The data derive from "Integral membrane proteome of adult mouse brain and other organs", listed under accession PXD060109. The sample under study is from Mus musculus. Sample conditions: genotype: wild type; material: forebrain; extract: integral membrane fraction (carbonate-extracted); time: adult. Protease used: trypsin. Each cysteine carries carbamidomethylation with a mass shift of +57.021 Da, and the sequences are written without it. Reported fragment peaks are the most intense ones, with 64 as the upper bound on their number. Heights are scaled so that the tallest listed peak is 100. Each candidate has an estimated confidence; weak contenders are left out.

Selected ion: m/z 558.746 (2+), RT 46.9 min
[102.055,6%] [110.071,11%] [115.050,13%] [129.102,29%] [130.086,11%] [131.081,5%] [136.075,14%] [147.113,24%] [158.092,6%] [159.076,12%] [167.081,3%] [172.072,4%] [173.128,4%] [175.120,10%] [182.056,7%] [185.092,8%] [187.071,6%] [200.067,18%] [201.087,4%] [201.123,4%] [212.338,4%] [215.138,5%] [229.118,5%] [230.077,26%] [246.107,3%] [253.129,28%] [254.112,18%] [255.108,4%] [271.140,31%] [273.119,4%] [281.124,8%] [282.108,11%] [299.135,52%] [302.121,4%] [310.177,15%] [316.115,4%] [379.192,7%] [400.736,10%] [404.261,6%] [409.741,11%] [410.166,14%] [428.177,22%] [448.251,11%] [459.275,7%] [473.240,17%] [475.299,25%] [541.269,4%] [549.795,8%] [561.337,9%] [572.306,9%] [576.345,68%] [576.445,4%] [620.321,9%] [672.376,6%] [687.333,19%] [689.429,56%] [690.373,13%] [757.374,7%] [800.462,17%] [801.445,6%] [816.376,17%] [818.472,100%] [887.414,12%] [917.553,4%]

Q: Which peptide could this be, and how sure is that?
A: GGDAEDVYYK, 99%

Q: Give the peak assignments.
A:
mz,ion
102.055,imm(E)
115.050,b2
129.102,y1-H2O
130.086,y1-NH3
136.075,imm(Y)
147.113,y1
230.077,b3
310.177,y2
473.240,y3
572.306,y4
687.333,y5
816.376,y6
887.414,y7

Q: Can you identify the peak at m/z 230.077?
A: Identity of m/z 230.077: b3 - the first 3 residues (GGD), charge 1+.

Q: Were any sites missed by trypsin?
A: No site was missed.

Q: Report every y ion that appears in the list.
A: y1, y2, y3, y4, y5, y6 and y7.